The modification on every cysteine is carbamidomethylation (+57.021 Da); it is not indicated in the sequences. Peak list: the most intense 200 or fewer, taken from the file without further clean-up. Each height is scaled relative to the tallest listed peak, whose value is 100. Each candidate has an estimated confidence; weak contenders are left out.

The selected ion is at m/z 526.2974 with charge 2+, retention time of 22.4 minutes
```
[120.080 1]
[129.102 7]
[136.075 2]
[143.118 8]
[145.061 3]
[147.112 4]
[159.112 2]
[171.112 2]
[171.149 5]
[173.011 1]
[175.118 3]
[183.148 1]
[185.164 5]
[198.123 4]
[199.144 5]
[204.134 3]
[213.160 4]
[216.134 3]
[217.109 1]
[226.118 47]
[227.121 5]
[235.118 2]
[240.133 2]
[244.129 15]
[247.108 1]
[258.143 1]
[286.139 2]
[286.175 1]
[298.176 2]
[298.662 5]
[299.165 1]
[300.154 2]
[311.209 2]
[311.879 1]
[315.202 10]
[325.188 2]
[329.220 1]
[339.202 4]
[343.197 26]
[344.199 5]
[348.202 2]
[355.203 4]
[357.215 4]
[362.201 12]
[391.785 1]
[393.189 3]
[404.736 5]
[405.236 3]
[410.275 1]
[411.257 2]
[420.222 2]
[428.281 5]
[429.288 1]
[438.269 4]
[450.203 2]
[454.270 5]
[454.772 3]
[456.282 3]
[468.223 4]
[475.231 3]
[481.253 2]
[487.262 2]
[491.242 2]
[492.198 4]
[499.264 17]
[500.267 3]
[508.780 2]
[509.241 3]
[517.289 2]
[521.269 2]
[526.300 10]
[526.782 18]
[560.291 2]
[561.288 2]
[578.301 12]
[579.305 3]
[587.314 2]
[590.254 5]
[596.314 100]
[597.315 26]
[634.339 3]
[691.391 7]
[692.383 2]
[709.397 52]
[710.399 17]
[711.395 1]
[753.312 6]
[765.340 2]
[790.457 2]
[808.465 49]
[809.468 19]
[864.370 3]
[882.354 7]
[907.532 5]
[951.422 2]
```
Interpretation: GSVVLPHGTGK (0.99)
Molecular formula: C46H78N14O14; Monoisotopic mass: 1050.5822 Da; Precursor error: -1.8 ppm; Explained intensity: 79%; Bonds covered: 8 of 10; Residues the ladder does not order: G1-S2, G8-T9
Identified fragments:
129.102	y1-H2O
145.061	b2
147.112	y1
171.149	VV-CO internal
185.164	VL-CO internal
199.144	VV internal
204.134	y2
213.160	VL internal
216.134	a3
226.118	b3-H2O
227.121	b3-H2O isotope
235.118	PH internal
244.129	b3
286.175	SVV internal
298.662	y6++
299.165	y6++ isotope
315.202	a4
325.188	b4-H2O
343.197	b4
344.199	b4 isotope
348.202	LPH internal
355.203	y7++
362.201	y4
393.189	PHGT internal
404.736	y8++
405.236	y8++ isotope
438.269	b5-H2O
454.270	y9++
454.772	y9++ isotope
456.282	b5
481.253	y5-H2O
499.264	y5
500.267	y5 isotope
517.289	precursor-H2O++
526.300	precursor++
578.301	y6-H2O
579.305	y6-H2O isotope
596.314	y6
597.315	y6 isotope
691.391	y7-H2O
709.397	y7
710.399	y7 isotope
790.457	y8-H2O
808.465	y8
809.468	y8 isotope
907.532	y9

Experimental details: The protease used was trypsin. Setup: LTQ Orbitrap Elite, HCD.